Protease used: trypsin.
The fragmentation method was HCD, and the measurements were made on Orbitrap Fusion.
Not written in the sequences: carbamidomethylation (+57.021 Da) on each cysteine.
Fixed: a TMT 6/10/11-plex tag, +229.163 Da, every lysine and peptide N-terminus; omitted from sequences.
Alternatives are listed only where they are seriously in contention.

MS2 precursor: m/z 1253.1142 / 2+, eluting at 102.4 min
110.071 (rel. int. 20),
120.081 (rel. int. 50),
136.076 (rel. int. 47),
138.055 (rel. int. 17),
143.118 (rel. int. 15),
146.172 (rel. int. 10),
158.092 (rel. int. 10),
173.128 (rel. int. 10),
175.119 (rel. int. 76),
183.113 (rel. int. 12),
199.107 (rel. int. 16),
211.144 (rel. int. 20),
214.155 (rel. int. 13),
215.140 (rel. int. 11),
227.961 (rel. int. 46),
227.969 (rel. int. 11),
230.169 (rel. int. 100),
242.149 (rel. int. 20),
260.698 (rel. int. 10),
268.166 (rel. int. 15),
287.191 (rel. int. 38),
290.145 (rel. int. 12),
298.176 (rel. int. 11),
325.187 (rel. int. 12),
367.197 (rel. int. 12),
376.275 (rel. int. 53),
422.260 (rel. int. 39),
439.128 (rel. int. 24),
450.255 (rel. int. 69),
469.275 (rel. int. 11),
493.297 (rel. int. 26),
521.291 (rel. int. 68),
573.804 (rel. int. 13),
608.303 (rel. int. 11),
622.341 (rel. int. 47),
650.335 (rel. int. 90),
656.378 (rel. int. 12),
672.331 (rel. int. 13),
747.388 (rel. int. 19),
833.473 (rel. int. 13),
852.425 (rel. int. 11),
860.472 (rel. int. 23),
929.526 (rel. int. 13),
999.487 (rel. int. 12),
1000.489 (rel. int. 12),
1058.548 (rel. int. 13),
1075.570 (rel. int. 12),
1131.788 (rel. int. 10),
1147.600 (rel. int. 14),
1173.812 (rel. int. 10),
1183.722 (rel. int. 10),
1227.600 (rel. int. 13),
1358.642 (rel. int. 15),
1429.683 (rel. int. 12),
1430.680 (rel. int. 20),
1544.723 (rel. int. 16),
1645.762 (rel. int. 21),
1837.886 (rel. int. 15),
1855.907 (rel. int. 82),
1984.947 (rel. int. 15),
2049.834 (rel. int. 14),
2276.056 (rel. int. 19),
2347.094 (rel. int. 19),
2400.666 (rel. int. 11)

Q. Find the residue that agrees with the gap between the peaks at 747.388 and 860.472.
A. Observed difference: 113.084. Matching residue: leucine or isoleucine (L/I). Residue mass: 113.084.

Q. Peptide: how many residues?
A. A total of 20 residues.

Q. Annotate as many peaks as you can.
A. 120.081 (imm(F)); 136.076 (imm(Y)); 158.092 (y1-17); 175.119 (y1); 211.144 (PL internal); 215.140 (LT internal); 230.169 (tag ion); 287.191 (b1); 290.145 (y2); 422.260 (a2); 450.255 (b2); 493.297 (a3); 521.291 (b3); 622.341 (a4); 650.335 (b4); 672.331 (y6-17); 747.388 (b5); 852.425 (y7); 860.472 (b6); 999.487 (y8); 1000.489 (y8 isotope); 1058.548 (b8-18); 1147.600 (b9); 1227.600 (y10); 1358.642 (y11); 1429.683 (y12); 1430.680 (y12 isotope); 1544.723 (y13); 1645.762 (y14); 1837.886 (y16-18); 1855.907 (y16); 1984.947 (y17)

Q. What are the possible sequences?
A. GYAEPLTN(+0.98)AMVEFYLASQDR
Confidence: 0.90

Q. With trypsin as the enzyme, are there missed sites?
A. It has none.